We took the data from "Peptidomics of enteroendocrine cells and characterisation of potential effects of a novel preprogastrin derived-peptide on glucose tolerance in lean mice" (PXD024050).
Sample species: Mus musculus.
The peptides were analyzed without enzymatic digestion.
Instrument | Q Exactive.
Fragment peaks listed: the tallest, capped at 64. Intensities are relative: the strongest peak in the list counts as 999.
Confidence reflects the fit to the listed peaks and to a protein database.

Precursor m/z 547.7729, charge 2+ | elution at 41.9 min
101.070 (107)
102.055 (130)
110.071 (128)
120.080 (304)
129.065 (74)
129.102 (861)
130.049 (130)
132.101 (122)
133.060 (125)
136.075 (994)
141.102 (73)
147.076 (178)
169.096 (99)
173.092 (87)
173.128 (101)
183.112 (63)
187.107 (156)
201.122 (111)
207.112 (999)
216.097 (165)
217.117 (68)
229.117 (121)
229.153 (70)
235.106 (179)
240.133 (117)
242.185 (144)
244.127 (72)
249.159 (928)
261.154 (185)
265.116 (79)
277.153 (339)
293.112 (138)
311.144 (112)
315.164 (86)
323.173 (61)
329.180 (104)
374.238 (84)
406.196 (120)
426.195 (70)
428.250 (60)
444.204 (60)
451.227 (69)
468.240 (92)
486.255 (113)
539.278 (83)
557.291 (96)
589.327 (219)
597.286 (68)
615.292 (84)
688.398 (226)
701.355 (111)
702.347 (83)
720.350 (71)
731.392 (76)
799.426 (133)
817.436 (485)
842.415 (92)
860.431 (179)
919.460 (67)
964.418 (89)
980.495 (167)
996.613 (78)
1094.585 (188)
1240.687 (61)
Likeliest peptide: SFEEKVENL, very strong, 99%
Mods: none
Chemical formula: C48H75N11O18
Precursor error: +1.9 ppm
Matched intensity: 23%
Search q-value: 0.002
Precursor neutral mass: 1093.531 Da
Stretches of unproven order: S1-F2, E4-K5, E7-N8
Fragment matches:
mz,ion
207.112,a2
120.080,imm. F
235.106,b2
860.431,y7
102.055,imm. E
132.101,y1
229.117,y2-NH3
486.255,int(EEKV)
311.144,b5^2
842.415,y7-H2O
702.347,b6-H2O
731.392,y6
720.350,b6